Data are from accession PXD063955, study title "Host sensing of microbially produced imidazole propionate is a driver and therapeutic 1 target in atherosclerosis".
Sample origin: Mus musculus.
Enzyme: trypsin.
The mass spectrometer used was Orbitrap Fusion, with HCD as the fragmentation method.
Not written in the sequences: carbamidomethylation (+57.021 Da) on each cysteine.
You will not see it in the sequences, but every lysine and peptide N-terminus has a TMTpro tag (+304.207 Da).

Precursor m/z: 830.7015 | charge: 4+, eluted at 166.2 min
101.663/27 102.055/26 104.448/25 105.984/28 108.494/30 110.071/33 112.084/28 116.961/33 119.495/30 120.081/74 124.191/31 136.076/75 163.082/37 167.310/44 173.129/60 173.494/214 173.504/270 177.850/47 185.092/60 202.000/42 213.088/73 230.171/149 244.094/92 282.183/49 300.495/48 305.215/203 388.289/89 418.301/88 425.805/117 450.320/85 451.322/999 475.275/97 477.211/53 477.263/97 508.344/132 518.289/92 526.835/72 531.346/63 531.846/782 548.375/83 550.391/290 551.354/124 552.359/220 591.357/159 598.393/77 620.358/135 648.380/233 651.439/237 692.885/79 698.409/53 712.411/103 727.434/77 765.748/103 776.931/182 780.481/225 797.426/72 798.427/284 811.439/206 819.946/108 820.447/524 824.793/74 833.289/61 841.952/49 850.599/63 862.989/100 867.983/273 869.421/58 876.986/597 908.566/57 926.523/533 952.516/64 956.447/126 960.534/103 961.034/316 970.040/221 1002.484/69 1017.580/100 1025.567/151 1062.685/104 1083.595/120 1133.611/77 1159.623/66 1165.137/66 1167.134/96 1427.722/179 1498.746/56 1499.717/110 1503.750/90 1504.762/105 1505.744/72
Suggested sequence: SLDKENQESLVSLNEGGMETVK
Confidence: 99%
Calculated monoisotopic mass: 3318.7799 Da
Backbone bonds with an ion: 16 of 21
Precursor neutral mass: 3318.777 Da
Residues whose order the peaks leave open: S1-D3, L13-N14, G16-M18
Fragment assignments: Imm-E at 102.06; internal EN at 244.09; tag ion at 305.22; y1 at 451.32; b4(2+) at 526.84; y2 at 550.39; b5(2+) at 591.36; b3 at 620.36; b6(2+) at 648.38; y3 at 651.44; b7(2+) at 712.41; b8(2+) at 776.93; y4 at 780.48; b9-H2O(2+) at 811.44; b9(2+) at 820.45; b10-H2O(2+) at 867.98; b10(2+) at 876.99; b11(2+) at 926.52; b12-H2O(2+) at 961.03; b12(2+) at 970.04; b13-H2O(2+) at 1017.58; y7 at 1025.57; b14(2+) at 1083.60